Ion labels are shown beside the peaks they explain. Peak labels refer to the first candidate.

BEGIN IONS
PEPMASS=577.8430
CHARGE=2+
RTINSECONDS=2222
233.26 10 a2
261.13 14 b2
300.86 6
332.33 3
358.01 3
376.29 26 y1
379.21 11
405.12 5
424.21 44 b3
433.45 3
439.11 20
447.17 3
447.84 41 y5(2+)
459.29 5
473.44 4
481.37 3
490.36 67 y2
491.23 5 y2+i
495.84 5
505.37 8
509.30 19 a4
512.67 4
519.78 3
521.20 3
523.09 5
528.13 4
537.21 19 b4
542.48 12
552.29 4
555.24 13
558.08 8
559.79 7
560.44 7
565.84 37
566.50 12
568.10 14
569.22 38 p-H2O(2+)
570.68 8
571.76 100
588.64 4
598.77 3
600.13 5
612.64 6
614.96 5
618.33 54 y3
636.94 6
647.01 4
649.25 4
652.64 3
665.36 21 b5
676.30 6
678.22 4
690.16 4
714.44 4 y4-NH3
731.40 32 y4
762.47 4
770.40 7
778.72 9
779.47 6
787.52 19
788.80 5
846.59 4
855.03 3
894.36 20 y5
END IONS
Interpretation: IFYLQNK[+229.1629] (confident)
Calculated mass: 1153.6698 Da | Precursor mass error: +1.4 ppm | Share of listed intensity explained: 49% | Bond coverage: 5 of 6 | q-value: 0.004 | Neutral mass: 1153.671 Da | Residues whose order the peaks leave open: I1-F2

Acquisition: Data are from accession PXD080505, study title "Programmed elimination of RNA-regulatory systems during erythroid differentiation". Organisms in this study: Homo sapiens and Mus musculus. Sample details: material: sorted blood reticulocytes; method: TMT multiplexed, SPS-MS3 with FAIMS; fraction: BPRP fraction 03. The digest was prepared with trypsin. Fragmentation: CID. Low-resolution MS/MS; allow 0.5 m/z on fragment masses.